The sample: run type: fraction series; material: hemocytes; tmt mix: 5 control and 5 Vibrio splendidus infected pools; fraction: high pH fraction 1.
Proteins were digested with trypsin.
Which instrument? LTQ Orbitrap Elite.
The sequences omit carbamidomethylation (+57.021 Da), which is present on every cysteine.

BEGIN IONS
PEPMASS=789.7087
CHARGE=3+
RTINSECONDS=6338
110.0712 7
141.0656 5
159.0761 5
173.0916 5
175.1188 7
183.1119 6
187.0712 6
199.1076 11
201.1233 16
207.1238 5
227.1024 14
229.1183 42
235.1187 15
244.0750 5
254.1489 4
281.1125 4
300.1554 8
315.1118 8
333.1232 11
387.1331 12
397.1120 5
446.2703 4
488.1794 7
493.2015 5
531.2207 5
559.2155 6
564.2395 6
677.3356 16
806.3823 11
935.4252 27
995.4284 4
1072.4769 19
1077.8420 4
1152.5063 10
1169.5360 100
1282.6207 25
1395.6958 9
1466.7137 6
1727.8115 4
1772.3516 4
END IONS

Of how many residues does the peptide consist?
The peptide has 21 residues.

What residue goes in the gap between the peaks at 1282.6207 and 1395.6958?
For a gap of 113.0751, the match is leucine or isoleucine (L/I), with residue mass 113.0841.

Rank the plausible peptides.
#1 LDANPECTAILPHEEACTGLR | 0.99

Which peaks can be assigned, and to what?
H immonium	110.0712
int. TG-H2O	141.0656
int. TG	159.0761
int. TA	173.0916
y1	175.1188
int. DA	187.0712
int. PE-CO	199.1076
a2	201.1233
int. PH-CO	207.1238
int. PE	227.1024
b2	229.1183
int. PH	235.1187
b3	300.1554
int. CTA-H2O	315.1118
int. CTA	333.1232
int. PEC	387.1331
y4	446.2703
int. PECT	488.1794
int. PHEE	493.2015
int. PECTA	559.2155
int. PHEEA	564.2395
y6	677.3356
y7	806.3823
y8	935.4252
y9	1072.4769
y10-NH3	1152.5063
y10	1169.5360
y11	1282.6207
y12	1395.6958
y15	1727.8115

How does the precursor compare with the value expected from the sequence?
Calculated m/z 789.7071 implies an error of +2.0 ppm.

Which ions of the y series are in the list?
y1, y4, y6, y7, y8, y9, y10, y11, y12 and y15.

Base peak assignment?
The peak at m/z 1169.5360 is assigned to y10, which represents the last 10 residues (PHEEACTGLR), charge 1+.

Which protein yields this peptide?
Neurexin (MGAL_10B013425, A0A8B6FDZ2), residues 405 to 425.